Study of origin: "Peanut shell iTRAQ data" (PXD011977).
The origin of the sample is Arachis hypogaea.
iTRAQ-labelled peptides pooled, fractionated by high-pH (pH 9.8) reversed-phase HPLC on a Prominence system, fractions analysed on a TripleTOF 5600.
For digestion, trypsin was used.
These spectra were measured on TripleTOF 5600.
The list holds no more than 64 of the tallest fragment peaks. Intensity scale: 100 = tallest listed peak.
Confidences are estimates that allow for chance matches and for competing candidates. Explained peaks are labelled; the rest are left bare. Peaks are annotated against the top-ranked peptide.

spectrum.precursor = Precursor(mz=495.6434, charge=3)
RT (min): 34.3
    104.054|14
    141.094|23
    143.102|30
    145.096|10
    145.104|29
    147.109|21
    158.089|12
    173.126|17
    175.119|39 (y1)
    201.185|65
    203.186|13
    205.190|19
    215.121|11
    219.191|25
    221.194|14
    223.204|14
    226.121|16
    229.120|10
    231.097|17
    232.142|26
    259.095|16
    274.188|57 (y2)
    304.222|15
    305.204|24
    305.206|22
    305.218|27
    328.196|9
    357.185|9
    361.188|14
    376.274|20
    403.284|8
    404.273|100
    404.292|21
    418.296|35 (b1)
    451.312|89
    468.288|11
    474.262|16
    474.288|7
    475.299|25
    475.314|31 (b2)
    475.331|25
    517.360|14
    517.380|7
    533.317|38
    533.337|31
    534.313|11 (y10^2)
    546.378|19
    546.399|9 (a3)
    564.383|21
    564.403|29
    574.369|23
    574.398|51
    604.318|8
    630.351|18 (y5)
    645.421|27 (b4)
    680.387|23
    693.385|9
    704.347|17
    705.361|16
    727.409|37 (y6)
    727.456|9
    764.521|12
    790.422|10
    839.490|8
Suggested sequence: [iTRAQ8plex]-LGVAIPQLDVR - 99%
Elemental formula: C60[13C]7H117N18[15N]O18; Calculated mass: 1483.9029 Da; Error: +3.7 ppm; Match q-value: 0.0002; Observed mass: 1483.908 Da; Order taken from the database: V3-A4, Q7-D9